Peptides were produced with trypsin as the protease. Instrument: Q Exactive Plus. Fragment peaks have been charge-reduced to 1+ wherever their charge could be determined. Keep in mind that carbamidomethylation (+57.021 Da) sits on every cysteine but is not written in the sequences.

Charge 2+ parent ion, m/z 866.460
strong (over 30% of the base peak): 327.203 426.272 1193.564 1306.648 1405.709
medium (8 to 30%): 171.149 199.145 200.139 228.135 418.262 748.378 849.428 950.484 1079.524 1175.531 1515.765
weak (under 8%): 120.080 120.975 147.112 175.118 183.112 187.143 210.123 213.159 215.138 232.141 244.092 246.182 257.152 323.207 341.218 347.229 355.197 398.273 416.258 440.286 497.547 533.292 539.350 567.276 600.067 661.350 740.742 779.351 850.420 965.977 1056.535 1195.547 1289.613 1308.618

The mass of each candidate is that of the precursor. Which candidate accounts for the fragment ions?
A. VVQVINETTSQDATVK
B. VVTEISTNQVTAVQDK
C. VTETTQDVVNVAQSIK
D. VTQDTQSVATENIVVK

A.

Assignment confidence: 0.99
Fragment annotation: y1 = 147.112, a2 = 171.149, b2 = 199.145, internal-VQ-CO = 200.139, internal-VI = 213.159, internal-VQ = 228.135, internal-NE = 244.092, y2 = 246.182, b3 = 327.203, internal-QVI = 341.218, y3 = 347.229, a4 = 398.273, y4 = 418.262, b4 = 426.272, internal-VQVI = 440.286, y5 = 533.292, b5 = 539.350, y6 = 661.350, y7 = 748.378, y8 = 849.428, y9 = 950.484, y10 = 1079.524, y11 = 1193.564, y12-NH3 = 1289.613, y12 = 1306.648, y13 = 1405.709, y14-H2O = 1515.765